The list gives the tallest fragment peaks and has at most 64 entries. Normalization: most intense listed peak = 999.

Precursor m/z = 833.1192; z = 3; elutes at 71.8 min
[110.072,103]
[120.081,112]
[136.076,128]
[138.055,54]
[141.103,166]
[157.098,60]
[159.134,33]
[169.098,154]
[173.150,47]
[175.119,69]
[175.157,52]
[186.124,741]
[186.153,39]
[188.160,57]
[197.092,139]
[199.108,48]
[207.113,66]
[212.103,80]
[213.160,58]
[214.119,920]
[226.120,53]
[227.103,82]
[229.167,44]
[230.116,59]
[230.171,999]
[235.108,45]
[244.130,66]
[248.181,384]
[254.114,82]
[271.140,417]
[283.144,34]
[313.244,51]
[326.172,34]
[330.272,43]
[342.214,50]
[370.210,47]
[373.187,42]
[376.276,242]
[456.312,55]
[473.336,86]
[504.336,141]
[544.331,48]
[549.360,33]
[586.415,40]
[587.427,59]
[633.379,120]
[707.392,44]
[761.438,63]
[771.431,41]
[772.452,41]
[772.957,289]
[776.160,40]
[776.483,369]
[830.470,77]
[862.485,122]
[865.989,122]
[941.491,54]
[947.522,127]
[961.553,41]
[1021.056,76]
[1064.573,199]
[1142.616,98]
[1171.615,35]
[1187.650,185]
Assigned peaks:
- y1, 376.276
- y2, 504.336
- y3, 633.379
- y4, 761.438
- y5, 862.485
- y6, 961.553
- y8, 1187.650
- y9^2+, 772.957
- y10^2+, 830.470
- y11^2+, 865.989
- y12^2+, 947.522
- y13^2+, 1021.056
- y14^2+, 1064.573
- y16^2+, 1142.616
- b2, 214.119
- b3, 271.140
- b4, 370.210
- b2-NH3, 197.092
- b3-NH3, 254.114
- a2, 186.124
- a4, 342.214
- internal VG, 157.098
- internal PE-CO, 199.108
- internal SF-CO, 207.113
- internal TQ-H2O, 212.103
- internal GVS-H2O, 226.120
- internal PE, 227.103
- internal TQ, 230.116
- internal SF, 235.108
- internal GVS, 244.130
- internal PEV, 326.172
- internal ADK[TMT6plex], 544.331
- internal YADK[TMT6plex], 707.392
- F immonium, 120.081
- Y immonium, 136.076
- cleaved tag, 230.171
Peptide candidates: {"NVGVSFYADK[TMT6plex]PEVTQEQK[TMT6plex]": "99%"}
Modified residues: a TMT 6/10/11-plex tag on K10 and a TMT 6/10/11-plex tag on K18
Error: +3.7 ppm
Share of listed intensity explained: 73%
Bond coverage: 15 of 17
Residues whose order the peaks leave open: N1-V2, P11-E12

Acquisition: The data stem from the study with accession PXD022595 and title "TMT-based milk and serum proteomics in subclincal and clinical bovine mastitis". In terms of species, the sample is from Bos taurus. The sample: material: serum. Proteins were cut into peptides with trypsin. Tandem mass spectra were obtained on Q Exactive.